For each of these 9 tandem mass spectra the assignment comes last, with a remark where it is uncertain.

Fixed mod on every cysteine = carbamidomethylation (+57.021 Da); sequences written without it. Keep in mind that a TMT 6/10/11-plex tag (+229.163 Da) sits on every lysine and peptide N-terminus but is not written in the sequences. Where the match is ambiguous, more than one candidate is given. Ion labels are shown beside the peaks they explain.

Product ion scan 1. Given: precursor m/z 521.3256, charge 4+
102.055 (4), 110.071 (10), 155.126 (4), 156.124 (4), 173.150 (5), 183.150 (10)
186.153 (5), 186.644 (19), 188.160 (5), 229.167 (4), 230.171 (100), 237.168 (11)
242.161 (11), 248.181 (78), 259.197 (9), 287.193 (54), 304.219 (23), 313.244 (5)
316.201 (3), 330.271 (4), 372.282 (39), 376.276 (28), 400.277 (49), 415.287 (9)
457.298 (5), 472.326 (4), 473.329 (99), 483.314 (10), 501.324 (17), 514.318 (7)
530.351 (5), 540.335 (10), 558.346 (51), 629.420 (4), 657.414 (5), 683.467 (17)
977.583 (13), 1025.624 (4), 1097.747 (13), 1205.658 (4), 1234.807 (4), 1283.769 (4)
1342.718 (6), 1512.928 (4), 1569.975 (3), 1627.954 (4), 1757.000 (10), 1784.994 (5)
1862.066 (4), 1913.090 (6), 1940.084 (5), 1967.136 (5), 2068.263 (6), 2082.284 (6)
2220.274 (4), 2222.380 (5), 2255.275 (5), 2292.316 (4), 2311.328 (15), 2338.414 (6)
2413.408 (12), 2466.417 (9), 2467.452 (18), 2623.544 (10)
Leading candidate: none found

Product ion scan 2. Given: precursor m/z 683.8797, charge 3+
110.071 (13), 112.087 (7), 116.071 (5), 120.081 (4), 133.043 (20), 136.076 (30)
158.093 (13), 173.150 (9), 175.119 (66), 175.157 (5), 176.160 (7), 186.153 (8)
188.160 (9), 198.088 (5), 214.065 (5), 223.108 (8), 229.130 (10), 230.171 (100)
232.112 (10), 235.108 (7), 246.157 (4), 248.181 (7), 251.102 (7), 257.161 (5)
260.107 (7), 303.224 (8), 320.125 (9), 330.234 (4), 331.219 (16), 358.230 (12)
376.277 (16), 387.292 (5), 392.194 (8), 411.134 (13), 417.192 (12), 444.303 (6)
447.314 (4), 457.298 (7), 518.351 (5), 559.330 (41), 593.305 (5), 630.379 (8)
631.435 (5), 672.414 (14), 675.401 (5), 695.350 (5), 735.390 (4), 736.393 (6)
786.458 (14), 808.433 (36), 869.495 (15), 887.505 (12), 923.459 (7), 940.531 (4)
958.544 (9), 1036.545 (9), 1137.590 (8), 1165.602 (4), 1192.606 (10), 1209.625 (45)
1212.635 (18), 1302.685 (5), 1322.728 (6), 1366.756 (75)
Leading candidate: unknown

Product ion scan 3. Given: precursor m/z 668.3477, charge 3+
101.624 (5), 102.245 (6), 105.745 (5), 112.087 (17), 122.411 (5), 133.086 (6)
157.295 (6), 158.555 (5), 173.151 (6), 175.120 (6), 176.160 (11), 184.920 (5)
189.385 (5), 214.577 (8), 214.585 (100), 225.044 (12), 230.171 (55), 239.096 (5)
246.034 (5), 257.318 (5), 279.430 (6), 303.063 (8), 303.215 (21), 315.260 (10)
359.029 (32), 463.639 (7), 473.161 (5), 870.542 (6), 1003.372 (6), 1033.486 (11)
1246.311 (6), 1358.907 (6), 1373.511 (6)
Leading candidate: no peptide assigned

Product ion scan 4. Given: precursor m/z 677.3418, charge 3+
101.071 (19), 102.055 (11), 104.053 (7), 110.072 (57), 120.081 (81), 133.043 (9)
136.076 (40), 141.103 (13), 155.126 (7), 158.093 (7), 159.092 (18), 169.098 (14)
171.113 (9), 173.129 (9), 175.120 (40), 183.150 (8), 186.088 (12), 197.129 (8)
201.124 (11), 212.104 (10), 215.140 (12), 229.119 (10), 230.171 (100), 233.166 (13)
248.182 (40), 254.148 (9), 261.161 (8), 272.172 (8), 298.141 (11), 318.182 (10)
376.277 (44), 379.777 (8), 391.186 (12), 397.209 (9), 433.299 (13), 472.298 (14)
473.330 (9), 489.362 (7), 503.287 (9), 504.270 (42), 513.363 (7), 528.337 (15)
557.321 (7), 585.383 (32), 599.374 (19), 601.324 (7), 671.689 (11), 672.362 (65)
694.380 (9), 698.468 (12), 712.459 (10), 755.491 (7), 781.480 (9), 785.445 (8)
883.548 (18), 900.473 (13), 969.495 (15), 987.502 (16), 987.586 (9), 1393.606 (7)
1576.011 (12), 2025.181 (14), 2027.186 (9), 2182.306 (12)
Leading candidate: unknown

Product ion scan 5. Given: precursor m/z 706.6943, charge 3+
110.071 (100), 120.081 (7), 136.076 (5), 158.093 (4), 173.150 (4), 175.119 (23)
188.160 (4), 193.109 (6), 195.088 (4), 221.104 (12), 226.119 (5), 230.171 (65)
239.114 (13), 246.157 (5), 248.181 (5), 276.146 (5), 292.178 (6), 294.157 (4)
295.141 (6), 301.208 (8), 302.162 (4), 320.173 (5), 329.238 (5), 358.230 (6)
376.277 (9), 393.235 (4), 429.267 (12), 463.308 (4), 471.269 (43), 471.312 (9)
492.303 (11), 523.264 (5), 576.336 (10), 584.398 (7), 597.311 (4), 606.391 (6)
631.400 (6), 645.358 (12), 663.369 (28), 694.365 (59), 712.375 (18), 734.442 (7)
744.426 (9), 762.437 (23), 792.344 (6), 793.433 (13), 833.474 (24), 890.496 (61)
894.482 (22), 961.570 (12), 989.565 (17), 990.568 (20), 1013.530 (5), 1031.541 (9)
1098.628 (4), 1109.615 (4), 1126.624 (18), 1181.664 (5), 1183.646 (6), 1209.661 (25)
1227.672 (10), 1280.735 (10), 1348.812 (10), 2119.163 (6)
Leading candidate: unidentified

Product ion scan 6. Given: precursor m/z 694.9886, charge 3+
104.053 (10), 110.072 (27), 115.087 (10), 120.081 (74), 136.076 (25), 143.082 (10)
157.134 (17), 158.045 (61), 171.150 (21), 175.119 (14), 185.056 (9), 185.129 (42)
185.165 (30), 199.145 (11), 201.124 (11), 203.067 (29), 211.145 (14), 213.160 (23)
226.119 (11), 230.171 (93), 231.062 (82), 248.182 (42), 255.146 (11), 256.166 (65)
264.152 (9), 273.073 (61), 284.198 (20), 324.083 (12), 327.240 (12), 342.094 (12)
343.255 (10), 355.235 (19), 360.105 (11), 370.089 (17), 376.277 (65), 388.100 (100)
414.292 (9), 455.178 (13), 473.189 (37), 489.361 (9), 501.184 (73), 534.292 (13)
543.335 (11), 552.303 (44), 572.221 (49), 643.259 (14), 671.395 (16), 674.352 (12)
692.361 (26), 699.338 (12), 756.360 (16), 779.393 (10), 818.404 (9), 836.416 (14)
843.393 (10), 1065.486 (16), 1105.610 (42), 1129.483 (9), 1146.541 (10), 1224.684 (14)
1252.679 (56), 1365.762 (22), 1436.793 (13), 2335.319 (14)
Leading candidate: not identified

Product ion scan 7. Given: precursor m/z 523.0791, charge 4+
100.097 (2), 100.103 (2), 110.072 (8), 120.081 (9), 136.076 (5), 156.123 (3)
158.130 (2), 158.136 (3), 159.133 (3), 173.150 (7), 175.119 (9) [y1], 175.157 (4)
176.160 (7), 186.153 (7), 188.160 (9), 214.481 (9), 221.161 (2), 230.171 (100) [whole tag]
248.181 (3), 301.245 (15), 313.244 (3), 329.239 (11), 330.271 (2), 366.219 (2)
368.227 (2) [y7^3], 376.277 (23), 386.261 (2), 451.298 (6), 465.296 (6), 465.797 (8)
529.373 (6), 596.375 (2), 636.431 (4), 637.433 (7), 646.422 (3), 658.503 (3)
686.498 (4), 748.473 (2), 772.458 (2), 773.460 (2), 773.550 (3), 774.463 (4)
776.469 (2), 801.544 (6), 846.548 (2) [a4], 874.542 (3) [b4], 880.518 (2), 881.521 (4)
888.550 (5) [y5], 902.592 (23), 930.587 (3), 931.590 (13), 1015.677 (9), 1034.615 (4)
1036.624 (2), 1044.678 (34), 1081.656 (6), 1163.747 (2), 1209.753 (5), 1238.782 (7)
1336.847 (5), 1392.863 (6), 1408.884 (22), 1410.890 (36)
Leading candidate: TEGKITLQDLKR
Assignment confidence: 40%

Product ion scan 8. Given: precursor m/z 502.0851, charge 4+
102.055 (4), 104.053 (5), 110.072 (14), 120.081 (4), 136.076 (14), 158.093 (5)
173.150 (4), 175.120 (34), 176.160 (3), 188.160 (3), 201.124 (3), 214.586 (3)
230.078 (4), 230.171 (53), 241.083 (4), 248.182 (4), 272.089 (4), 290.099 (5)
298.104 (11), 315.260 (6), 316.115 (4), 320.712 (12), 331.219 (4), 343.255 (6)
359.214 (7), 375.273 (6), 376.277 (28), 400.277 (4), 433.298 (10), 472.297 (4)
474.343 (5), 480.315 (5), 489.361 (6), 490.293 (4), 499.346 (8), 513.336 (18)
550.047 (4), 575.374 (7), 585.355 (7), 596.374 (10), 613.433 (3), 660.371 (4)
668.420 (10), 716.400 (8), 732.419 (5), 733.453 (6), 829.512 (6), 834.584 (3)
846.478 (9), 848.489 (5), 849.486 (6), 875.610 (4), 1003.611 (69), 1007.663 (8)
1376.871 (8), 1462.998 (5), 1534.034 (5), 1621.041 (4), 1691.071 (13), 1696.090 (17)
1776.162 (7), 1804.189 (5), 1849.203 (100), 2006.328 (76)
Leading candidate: no peptide assigned

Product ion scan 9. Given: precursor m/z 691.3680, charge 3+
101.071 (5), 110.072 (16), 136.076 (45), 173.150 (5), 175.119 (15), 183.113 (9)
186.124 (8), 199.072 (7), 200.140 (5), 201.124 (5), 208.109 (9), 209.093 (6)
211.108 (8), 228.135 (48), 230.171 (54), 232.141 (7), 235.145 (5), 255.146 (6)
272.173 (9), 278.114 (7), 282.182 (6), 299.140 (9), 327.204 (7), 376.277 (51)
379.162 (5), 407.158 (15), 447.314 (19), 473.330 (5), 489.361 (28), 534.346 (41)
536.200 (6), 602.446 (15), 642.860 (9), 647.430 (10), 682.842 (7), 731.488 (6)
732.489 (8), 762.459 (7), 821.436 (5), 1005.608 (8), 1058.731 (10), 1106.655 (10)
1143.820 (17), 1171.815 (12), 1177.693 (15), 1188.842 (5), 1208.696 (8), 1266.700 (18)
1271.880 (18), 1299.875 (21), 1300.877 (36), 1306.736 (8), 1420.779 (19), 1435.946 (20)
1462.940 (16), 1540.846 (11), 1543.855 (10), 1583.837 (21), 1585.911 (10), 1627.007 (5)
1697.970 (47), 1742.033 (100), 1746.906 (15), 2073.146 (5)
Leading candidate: not identified

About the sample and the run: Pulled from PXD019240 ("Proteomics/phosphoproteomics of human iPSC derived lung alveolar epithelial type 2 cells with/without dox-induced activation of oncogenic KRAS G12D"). The sample material stems from Homo sapiens. The peptides result from digestion with trypsin. Acquired on Q Exactive HF-X. Processing: isotope clusters collapsed and converted to charge 1; other peaks left as measured.